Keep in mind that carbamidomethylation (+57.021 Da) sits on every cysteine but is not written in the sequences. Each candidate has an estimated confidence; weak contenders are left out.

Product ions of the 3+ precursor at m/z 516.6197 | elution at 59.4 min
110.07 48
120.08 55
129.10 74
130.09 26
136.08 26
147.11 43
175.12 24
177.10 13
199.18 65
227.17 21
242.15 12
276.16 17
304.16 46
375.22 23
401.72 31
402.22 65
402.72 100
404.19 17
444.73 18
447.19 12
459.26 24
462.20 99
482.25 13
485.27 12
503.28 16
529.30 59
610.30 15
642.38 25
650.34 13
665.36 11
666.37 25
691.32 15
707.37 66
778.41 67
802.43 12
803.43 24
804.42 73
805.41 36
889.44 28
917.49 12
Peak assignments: 147.11 [y(1)], 276.16 [y(2)], 375.22 [y(3)], 503.28 [y(4)], 650.34 [y(5)], 707.37 [y(6)], 778.41 [y(7)], 529.30 [b(5)], 642.38 [b(6)], 129.10 [y(1)-H2O], 130.09 [y(1)-NH3], 485.27 [y(4)-H2O], 889.44 [y(8)-NH3], 444.73 [y(8)-H2O++], 404.19 [internal QAGF], 120.08 [immonium F]
Peptide call: TKEAVLQAGFQVEK (confidence 0.99)
Modifications: none; Formula: C69H114N18O22; Cleavages seen: 9 of 13; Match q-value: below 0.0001; Protein: RNA 2',3'-cyclic phosphodiesterase (BATR1942_12785, A0ABN3ZGZ5); Residues: 111-124; Taxon: Bacillus atrophaeus; Order not fixed by the main ion series: T1-V5

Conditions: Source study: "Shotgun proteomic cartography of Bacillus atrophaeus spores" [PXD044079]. The sample is from Bacillus atrophaeus ATCC 9372. The digest was prepared with trypsin. The peptides were measured on Q Exactive HF.